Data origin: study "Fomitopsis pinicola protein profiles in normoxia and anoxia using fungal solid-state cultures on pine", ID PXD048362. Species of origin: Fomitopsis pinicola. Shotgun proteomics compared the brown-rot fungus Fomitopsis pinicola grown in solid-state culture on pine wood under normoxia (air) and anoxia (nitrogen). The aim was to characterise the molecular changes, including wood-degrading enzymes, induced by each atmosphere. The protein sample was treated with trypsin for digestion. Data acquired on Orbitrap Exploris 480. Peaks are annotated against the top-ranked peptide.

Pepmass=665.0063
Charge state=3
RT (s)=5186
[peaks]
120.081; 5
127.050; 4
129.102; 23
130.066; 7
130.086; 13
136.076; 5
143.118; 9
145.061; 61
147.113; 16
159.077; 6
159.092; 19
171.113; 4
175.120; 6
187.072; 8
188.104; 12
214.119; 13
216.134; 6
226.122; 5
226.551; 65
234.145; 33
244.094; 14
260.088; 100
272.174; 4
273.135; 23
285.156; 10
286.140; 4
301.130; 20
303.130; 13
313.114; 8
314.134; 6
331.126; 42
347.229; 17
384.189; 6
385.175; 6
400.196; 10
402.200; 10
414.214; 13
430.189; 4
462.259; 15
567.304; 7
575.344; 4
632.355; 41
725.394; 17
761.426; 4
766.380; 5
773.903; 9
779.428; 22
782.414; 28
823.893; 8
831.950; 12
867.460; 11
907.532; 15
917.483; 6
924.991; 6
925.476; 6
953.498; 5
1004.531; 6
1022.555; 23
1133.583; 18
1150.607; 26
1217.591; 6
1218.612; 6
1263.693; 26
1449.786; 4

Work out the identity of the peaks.
120.081: imm. F, 127.050: b2-H2O, 129.102: y1-H2O, 130.086: y1-NH3, 143.118: int(AV-CO), 145.061: b2, 147.113: y1, 159.077: int(DA-CO), 159.092: imm. W, 171.113: int(AV), 187.072: int(DA), 214.119: int(VN), 216.134: y2-H2O, 234.145: y2, 244.094: int(QD), 260.088: b3, 273.135: int(NW-CO), 285.156: int(AVN), 286.140: int(DAV), 301.130: int(NW), 303.130: a4, 313.114: b4-H2O, 331.126: b4, 347.229: y3, 400.196: int(VNW), 402.200: a5, 414.214: int(NWL), 430.189: b5, 462.259: y4, 567.304: y10-NH3 2+, 575.344: y5, 632.355: y6, 725.394: y12 2+, 761.426: y7-H2O, 766.380: b14 2+, 773.903: y13-NH3 2+, 779.428: y7, 782.414: y13 2+, 823.893: b15 2+, 831.950: y14 2+, 867.460: y15 2+, 907.532: y8, 924.991: y16 2+, 953.498: y17 2+, 1004.531: y9-H2O, 1022.555: y9, 1133.583: y10-NH3, 1150.607: y10, 1263.693: y11, 1449.786: y12

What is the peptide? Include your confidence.
1. SGDAVNWLQDKFGLDLSK, probability 99%

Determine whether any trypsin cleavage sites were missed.
Yes: after K11 (1 in all).

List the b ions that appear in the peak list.
b2, b3, b4, b5, b14 and b15.

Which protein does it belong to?
fumarate reductase (NADH) (DAEQUDRAFT_730877, A0A165MPK2, Daedalea quercina), residues 91 to 108 (other genes whose proteins hold it: 1).

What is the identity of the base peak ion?
The signal at m/z 260.088 corresponds to b3, namely the first 3 residues (SGD), charge 1+.